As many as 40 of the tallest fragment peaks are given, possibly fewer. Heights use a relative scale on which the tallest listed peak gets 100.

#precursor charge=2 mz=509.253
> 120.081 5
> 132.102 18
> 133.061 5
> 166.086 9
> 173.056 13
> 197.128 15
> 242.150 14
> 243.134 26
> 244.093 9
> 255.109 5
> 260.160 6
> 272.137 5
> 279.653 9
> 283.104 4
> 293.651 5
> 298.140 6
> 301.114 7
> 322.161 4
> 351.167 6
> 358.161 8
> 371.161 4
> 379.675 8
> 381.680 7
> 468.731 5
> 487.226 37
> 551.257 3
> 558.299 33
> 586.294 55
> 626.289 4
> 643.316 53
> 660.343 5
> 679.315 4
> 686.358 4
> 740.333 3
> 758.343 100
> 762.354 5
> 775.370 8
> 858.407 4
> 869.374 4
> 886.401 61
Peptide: DRTNVGDQI
Chance of being right: 99%
Calculated monoisotopic mass: 1016.4887 Da
Explained intensity: 83%
Cleavages seen: 6 of 8
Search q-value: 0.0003
Protein match: Protein mono-ADP-ribosyltransferase TIPARP (TIPARP, Q7Z3E1)
Order not fixed by the main ion series: D1-R2, T3-N4
Fragment assignments: 132.102 y1 | 260.160 y2 | 272.137 b2 | 487.226 b4 | 586.294 b5 | 293.651 b5++ | 643.316 b6 | 322.161 b6++ | 758.343 b7 | 379.675 b7++ | 886.401 b8 | 242.150 y2-H2O | 243.134 y2-NH3 | 358.161 y3-NH3 | 255.109 b2-NH3 | 626.289 b6-NH3 | 740.333 b7-H2O | 371.161 b7-NH3++ | 869.374 b8-NH3 | 558.299 a5 | 858.407 a8 | 173.056 internal-GD | 244.093 internal-DQ | 301.114 internal-GDQ

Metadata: The material is from Homo sapiens. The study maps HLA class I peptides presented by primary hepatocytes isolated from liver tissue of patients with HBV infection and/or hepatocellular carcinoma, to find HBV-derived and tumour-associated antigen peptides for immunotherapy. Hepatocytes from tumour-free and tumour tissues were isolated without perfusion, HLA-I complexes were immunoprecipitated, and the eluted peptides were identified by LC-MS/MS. Experimental condition: extract: HLA-I bound peptides (immunoprecipitation). Take into account that no protease digestion was applied to these peptides. Precursors were fragmented using HCD; instrument: Orbitrap Fusion Lumos.